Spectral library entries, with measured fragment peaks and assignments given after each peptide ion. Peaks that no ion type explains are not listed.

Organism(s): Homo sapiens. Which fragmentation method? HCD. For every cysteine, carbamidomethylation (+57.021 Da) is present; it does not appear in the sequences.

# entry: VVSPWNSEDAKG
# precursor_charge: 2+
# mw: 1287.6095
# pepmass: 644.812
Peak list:
157.097 ... 261 (internal SP-CO)
159.092 ... 308 (imm. W)
167.082 ... 39 (internal SP-H2O)
171.149 ... 1000 (a2+)
185.092 ... 178 (internal SP)
187.108 ... 91 (y2-NH3+)
199.144 ... 637 (b2+)
204.134 ... 135 (y2+)
256.145 ... 197 (internal PW-CO)
275.172 ... 203 (y3+)
284.139 ... 214 (internal PW)
286.176 ... 132 (b3+)
301.130 ... 47 (internal WN)
390.198 ... 128 (y4+)
398.183 ... 111 (internal PWN)
445.188 ... 48 (y8-NH3++)
485.215 ... 88 (internal SPWN)
502.228 ... 366 (y9++)
519.241 ... 125 (y5+)
606.273 ... 321 (y6+)
702.303 ... 34 (y7-H2O+)
703.290 ... 85 (y7-NH3+)
720.316 ... 664 (y7+)
729.285 ... 62 (internal PWNSED)
889.373 ... 50 (y8-NH3+)
906.395 ... 562 (y8+)
1003.449 ... 384 (y9+)
1072.470 ... 38 (y10-H2O+)
1090.481 ... 306 (y10+)
Posterior probability: 0.99

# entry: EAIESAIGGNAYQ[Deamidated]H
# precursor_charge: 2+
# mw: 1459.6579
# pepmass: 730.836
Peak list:
110.072 ... 28 (imm. H)
156.077 ... 134 (y1+)
157.133 ... 20 (internal AI-CO)
173.093 ... 34 (a2+)
183.077 ... 100 (b2-H2O+)
185.129 ... 24 (internal AI)
201.087 ... 293 (b2+)
243.135 ... 166 (internal IE)
267.108 ... 36 (y2-H2O+)
270.109 ... 45 (internal ESA-H2O)
285.119 ... 40 (y2+)
288.118 ... 23 (internal ESA)
296.161 ... 155 (b3-H2O+)
314.172 ... 129 (b3+)
401.204 ... 85 (internal AIES)
425.204 ... 94 (b4-H2O+)
443.215 ... 41 (b4+)
448.184 ... 115 (y3+)
512.232 ... 39 (b5-H2O+)
530.246 ... 27 (b5+)
583.278 ... 203 (b6-H2O+)
601.284 ... 195 (b6+)
633.262 ... 73 (y5+)
690.281 ... 239 (y6+)
714.367 ... 35 (b7+)
747.306 ... 1000 (y7+)
860.391 ... 470 (y8+)
931.429 ... 161 (y9+)
1018.466 ... 237 (y10+)
1129.487 ... 36 (y11-H2O+)
Posterior probability: 0.99

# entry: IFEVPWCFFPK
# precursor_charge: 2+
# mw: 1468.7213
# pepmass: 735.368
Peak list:
120.080 ... 524 (imm. F)
129.101 ... 35 (y1-H2O+)
130.086 ... 21 (y1-NH3+)
147.112 ... 42 (y1+)
159.091 ... 28 (imm. W)
201.122 ... 135 (internal EV-CO)
229.117 ... 33 (internal EV)
233.164 ... 1000 (a2+)
244.164 ... 214 (y2+)
256.143 ... 74 (internal PW-CO)
261.159 ... 926 (b2+)
277.117 ... 321 (internal FE)
284.137 ... 141 (internal PW)
308.103 ... 33 (internal CF)
362.205 ... 32 (a3+)
372.186 ... 24 (b3-H2O+)
376.185 ... 40 (internal FEV)
390.200 ... 560 (b3+)
391.236 ... 31 (y3+)
444.168 ... 231 (internal PWC)
455.172 ... 70 (internal CFF)
491.233 ... 109 (y7++)
538.302 ... 64 (y4+)
591.238 ... 179 (internal PWCF)
698.327 ... 116 (y5+)
738.305 ... 240 (internal PWCFF)
884.399 ... 74 (y6+)
981.459 ... 716 (y7+)
1080.528 ... 80 (y8+)
1209.569 ... 99 (y9+)
Posterior probability: 0.99

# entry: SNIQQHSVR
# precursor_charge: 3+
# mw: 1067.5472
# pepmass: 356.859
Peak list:
110.073 ... 188 (imm. H)
174.089 ... 102 (a2+)
175.121 ... 340 (y1+)
185.057 ... 227 (b2-NH3+)
200.141 ... 201 (internal NI-CO)
202.084 ... 534 (b2+)
228.136 ... 128 (internal NI)
240.639 ... 75 (y4-H2O++)
242.152 ... 133 (internal IQ)
249.645 ... 289 (y4++)
274.190 ... 164 (y2+)
298.140 ... 65 (b3-NH3+)
304.669 ... 402 (y5-H2O++)
305.163 ... 413 (y5-NH3++)
313.676 ... 65 (y5++)
315.168 ... 89 (b3+)
361.222 ... 760 (y3+)
368.699 ... 723 (y6-H2O++)
369.193 ... 1000 (y6-NH3++)
377.704 ... 131 (y6++)
434.248 ... 319 (y7++)
482.756 ... 501 (y8-NH3++)
491.270 ... 76 (y8++)
498.283 ... 823 (y4+)
608.336 ... 93 (y5-H2O+)
609.318 ... 159 (y5-NH3+)
626.342 ... 811 (y5+)
737.377 ... 242 (y6-NH3+)
754.403 ... 374 (y6+)
Posterior probability: 0.99

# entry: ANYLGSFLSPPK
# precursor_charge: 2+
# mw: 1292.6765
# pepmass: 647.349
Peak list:
136.076 ... 176 (imm. Y)
147.113 ... 23 (y1+)
158.093 ... 38 (a2+)
169.062 ... 133 (b2-NH3+)
186.088 ... 625 (b2+)
244.167 ... 87 (y2+)
249.161 ... 63 (internal YL-CO)
277.155 ... 50 (internal YL)
321.156 ... 37 (a3+)
341.220 ... 662 (y3+)
349.152 ... 742 (b3+)
391.199 ... 24 (internal NYL)
428.252 ... 183 (y4+)
434.243 ... 68 (a4+)
445.206 ... 42 (b4-NH3+)
462.237 ... 143 (b4+)
519.256 ... 16 (b5+)
541.339 ... 16 (y5+)
554.808 ... 85 (y10++)
555.311 ... 114 (y10++ isotope)
638.343 ... 87 (parent-H2O++)
688.406 ... 61 (y6+)
775.440 ... 124 (y7+)
832.460 ... 1000 (y8+)
866.438 ... 18 (b8+)
935.470 ... 15 (b9-H2O+)
945.546 ... 356 (y9+)
953.478 ... 43 (b9+)
1108.605 ... 210 (y10+)
Posterior probability: 0.99